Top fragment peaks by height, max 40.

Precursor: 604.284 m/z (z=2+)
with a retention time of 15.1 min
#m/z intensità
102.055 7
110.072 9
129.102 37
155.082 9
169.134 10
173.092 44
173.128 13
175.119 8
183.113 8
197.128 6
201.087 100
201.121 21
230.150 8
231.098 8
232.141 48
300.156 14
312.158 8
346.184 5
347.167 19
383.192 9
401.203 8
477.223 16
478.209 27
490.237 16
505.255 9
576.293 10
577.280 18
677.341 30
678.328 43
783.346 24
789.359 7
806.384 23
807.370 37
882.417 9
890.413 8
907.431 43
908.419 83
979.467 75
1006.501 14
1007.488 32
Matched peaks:
175.12: y1+ +R
232.14: y2+ +G
347.17: y3+ +N[Deamidated]
478.21: y4+ +M
577.28: y5+ +V
678.33: y6+ +T
807.37: y7+ +E
908.42: y8+ +T
1007.49: y9+ +V
201.09: b2+ +AE
300.16: b3+ +V
401.20: b4+ +T
789.36: y7-H2O+
890.41: y8-H2O+
383.19: b4-H2O+
173.09: a2+
231.10: internal TE
102.06: imm E
First choice: AEVTETVMN[Deamidated]GR - near certain, 98%
Molecular formula: C48H82N14O20S
From protein: Cbb3-type cytochrome c oxidase subunit (VC_1439, Q9KS22)
Residues: 284-294
Species: Vibrio cholerae
Measured neutral mass: 1206.553 Da
Order not fixed by the main ion series: A1-E2

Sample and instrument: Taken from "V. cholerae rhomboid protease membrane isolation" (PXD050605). Taxon: Vibrio cholerae O1 biovar El Tor str. N16961. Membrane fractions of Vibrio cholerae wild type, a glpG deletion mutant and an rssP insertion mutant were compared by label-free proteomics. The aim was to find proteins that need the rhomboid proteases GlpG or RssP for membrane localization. Sample conditions: strain: N16961; material: membrane fraction; fraction: gel band 10. Proteolysis: trypsin. Analysis was carried out on Orbitrap Fusion Lumos.